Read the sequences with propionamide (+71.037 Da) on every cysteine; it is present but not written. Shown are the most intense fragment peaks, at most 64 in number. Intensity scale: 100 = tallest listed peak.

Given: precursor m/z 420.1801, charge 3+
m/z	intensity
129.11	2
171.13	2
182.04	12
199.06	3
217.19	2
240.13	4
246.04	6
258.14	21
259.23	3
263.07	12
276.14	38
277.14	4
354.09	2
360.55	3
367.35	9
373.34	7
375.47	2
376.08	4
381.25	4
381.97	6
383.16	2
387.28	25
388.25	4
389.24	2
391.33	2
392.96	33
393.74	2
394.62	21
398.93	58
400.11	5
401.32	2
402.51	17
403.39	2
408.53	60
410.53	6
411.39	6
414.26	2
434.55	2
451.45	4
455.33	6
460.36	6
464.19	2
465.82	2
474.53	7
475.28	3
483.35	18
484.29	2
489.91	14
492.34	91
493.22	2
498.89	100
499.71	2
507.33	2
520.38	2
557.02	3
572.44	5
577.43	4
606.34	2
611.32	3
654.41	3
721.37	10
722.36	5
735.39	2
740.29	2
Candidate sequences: {"DM[Oxidation]SNFEKDEK": "99%"}
Modified residues: oxidation on M2
Elemental formula: C51H79N13O22S
Calculated monoisotopic mass: 1257.5183 Da
Cleavages seen: 6 of 9
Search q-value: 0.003
Source protein: ABC-type transport system, oligopeptide-family extracellular solute-binding protein (oppA, Q18A51)
Protein positions: 252-261
Protein's organism: Clostridioides difficile
Neutral mass: 1257.518 Da
Explained peaks: 276.14 (y2), 455.33 (y7^2), 498.89 (y8^2), 572.44 (y9^2), 263.07 (b2), 611.32 (b5), 740.29 (b6), 492.34 (b8^2), 129.11 (y1-18), 258.14 (y2-18), 489.91 (y8-18^2), 483.35 (b8-18^2)

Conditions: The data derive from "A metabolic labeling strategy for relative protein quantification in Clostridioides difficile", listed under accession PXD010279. The sample comes from Clostridioides difficile 630. Cytosolic protein from sonicated cells, 14N sample mixed 1:1 with 15N heavy standard, SDS-PAGE with 10 gel slices, in-gel trypsin digestion, iRT peptides; nanoLC C18 80 min gradient, LTQ Orbitrap Velos Pro, top-20 DDA. Sample conditions: strain: 630Δerm; material: cells; extract: cytosolic protein fraction; medium: brain heart infusion (BHI) complex medium; time: late exponential phase; internal standard: 15N-labelled cells grown on 15N-CDCM. Digestion enzyme: trypsin. Spectra were recorded on LTQ Orbitrap Velos using CID fragmentation. Fragment tolerance: 0.5 m/z.